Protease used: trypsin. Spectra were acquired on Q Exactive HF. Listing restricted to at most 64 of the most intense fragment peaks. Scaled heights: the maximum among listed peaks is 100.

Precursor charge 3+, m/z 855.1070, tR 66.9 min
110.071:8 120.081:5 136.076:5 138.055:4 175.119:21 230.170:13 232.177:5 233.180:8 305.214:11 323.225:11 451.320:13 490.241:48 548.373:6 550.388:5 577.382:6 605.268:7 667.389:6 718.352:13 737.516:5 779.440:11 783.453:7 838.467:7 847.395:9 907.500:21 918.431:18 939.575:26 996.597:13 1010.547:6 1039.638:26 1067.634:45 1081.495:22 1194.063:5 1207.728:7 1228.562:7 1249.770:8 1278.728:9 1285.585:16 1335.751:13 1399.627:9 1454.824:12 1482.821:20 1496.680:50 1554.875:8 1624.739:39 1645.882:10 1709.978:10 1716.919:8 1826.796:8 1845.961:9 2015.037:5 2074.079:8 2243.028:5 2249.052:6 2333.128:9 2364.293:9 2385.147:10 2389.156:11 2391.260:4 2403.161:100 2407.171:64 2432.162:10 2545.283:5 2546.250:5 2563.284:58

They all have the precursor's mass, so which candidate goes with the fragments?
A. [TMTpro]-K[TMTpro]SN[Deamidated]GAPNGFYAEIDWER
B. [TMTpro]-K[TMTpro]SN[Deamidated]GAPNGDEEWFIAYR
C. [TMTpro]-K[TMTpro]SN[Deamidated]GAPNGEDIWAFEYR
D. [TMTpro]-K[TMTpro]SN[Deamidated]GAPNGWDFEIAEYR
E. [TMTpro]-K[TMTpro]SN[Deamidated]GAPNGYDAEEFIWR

A fits best. b and y ion matches: 24 for A, 14 for B, 14 for C, 14 for D and 14 for E.

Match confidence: high, 98%
What each peak is: y1 175.119; y3 490.241; y4 605.268; y5 718.352; y6 847.395; y7 918.431; y8 1081.495; y9 1228.562; y10 1285.585; y11 1399.627; y12 1496.680; y14 1624.739; y16 1826.796; b1 737.516; b3 939.575; b4 996.597; b5 1067.634; b7 1278.728; b8 1335.751; b9 1482.821; b10 1645.882; b11 1716.919; b12 1845.961; b14 2074.079; a5 1039.638; a9 1454.824; immonium F 120.081; immonium Y 136.076; cleaved tag 305.214